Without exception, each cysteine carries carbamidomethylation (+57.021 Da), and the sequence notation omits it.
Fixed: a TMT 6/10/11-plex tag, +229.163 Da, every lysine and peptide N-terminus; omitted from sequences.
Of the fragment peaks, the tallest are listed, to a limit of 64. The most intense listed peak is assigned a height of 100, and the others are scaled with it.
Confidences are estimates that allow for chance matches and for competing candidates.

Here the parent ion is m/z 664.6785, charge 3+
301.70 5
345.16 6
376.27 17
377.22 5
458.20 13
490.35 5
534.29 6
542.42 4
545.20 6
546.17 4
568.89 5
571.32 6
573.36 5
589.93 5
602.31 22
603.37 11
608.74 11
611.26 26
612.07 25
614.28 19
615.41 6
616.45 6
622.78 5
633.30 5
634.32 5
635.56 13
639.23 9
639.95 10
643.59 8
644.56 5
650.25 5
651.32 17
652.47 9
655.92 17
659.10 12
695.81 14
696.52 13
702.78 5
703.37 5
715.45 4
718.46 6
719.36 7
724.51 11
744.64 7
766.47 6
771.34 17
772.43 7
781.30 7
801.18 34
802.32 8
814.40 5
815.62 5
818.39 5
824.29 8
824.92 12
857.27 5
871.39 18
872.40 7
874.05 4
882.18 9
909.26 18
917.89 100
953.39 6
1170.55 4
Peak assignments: no ion series assigned
Likeliest peptide: no peptide assigned
Neutral mass: 1991.014 Da

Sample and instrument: The sample originates from Escherichia coli. The sample: strain: DH5-alpha; material: cell lysate digest; medium: LB broth. Protease used: trypsin. Instrument: Orbitrap Fusion; fragmentation: CID. Fragments were measured at unit resolution, so match them within 0.5 m/z.